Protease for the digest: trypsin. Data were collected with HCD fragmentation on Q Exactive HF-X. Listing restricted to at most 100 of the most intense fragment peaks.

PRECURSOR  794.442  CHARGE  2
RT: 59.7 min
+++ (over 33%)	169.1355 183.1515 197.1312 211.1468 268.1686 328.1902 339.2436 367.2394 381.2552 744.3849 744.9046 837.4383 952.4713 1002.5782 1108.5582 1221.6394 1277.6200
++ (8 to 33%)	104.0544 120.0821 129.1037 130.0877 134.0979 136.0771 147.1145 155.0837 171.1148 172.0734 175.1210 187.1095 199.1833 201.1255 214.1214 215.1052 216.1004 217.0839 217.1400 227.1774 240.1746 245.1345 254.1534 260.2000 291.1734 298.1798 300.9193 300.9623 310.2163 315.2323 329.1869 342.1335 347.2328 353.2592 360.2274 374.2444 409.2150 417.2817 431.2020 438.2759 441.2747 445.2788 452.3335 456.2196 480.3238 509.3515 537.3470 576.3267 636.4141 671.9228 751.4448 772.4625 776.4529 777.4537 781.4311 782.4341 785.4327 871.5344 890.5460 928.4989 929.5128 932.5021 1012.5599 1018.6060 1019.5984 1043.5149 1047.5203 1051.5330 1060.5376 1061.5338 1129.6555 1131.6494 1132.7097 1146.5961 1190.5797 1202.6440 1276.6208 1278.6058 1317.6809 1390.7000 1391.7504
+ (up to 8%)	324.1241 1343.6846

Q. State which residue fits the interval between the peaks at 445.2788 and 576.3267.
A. The distance between the peaks is 131.0479, which fits the residue mass of methionine (M), 131.0405.

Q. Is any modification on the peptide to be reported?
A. None to report.

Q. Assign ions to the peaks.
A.
147.1145: y1+ +K
260.2000: y2+ +I
374.2444: y3+ +N
445.2788: y4+ +A
576.3267: y5+ +M
837.4383: y8+ +GGF
952.4713: y9+ +D
1051.5330: y10+ +V
1108.5582: y11+ +G
1221.6394: y12+ +L
1391.7504: y14+ +GL
744.9046: y15++ +P
197.1312: b2+ +VP
254.1534: b3+ +G
367.2394: b4+ +L
480.3238: b5+ +L
537.3470: b6+ +G
636.4141: b7+ +V
751.4448: b8+ +D
1012.5599: b11+ +GGF
129.1037: y1-H2O+
130.0877: y1-NH3+
169.1355: a2+
339.2436: a4+
509.3515: a6+
785.4327: precursor-H2O++
268.1686: int PGL
381.2552: int PGLL
438.2759: int PGLLG
104.0544: imm(M)
120.0821: imm(F)

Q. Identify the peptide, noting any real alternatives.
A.
  VPGLLGVDGGFMANIK 0.99